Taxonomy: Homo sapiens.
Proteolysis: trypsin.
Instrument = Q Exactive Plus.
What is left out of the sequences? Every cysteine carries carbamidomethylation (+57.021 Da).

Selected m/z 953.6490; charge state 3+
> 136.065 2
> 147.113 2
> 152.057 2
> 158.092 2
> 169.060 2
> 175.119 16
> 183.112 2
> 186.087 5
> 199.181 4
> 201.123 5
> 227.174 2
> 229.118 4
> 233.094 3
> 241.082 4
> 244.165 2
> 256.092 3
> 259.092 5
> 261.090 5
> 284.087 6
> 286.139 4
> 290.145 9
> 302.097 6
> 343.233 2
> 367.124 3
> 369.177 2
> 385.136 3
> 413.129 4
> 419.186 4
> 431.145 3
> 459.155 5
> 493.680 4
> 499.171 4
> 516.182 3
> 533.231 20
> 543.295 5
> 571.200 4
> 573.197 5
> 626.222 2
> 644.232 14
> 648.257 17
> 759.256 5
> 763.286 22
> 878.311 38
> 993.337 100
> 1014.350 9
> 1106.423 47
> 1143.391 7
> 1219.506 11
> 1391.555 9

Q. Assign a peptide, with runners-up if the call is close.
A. MES[+79.9663]EGGADDS[+79.9663]AEEGDLLDDDDNEDR (0.99)

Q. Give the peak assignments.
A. y1-NH3 at 158.092, y1 at 175.119, int(GGA) at 186.087, int(LL-CO) at 199.181, int(DL-CO) at 201.123, int(LL) at 227.174, int(DL) at 229.118, a2 at 233.094, int(EE-H2O) at 241.082, int(EE) at 259.092, b2 at 261.090, int(GDL) at 286.139, y2 at 290.145, int(ADD) at 302.097, y3 at 419.186, y7-NH3²⁺ at 431.145, b4-H3PO4 at 459.155, y4 at 533.231, b6-H3PO4 at 573.197, b7-H3PO4 at 644.232, y5 at 648.257, b8-H3PO4 at 759.256, y6 at 763.286, y7 at 878.311, y8 at 993.337, y9 at 1106.423, y21-NH3²⁺ at 1143.391, y10 at 1219.506, y12 at 1391.555

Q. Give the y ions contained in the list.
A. y1, y2, y3, y4, y5, y6, y7, y8, y9, y10 and y12.